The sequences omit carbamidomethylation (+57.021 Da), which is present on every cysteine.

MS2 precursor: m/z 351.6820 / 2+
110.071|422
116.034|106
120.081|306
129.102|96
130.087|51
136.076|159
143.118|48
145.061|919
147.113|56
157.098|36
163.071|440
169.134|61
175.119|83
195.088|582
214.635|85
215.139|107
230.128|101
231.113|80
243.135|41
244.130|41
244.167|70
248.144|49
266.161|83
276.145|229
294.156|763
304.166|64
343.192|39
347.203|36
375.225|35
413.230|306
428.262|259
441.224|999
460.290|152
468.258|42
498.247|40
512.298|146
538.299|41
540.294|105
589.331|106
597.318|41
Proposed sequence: HGVFVGS, probability 95%
Species: Homo sapiens
Order taken from the database: H1-G2
Peak identities: 163.071 = y2 +GS, 195.088 = b2 +HG, 294.156 = b3 +V, 441.224 = b4 +F, 540.294 = b5 +V, 597.318 = b6 +G, 145.061 = y2-18, 244.130 = y3-18, 276.145 = b3-18, 266.161 = a3, 413.230 = a4, 512.298 = a5, 129.102 = int. GV-28, 157.098 = int. GV, 304.166 = int. GVF, 110.071 = H immonium, 120.081 = F immonium

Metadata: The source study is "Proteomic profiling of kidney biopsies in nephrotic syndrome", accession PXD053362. In terms of species, the sample is from Homo sapiens. Experimental condition: material: laser-microdissected kidney biopsy tissue (FFPE); clinical group: idiopathic nephrotic syndrome. Digest: trypsin. Which instrument and fragmentation? Orbitrap Exploris 480 and HCD.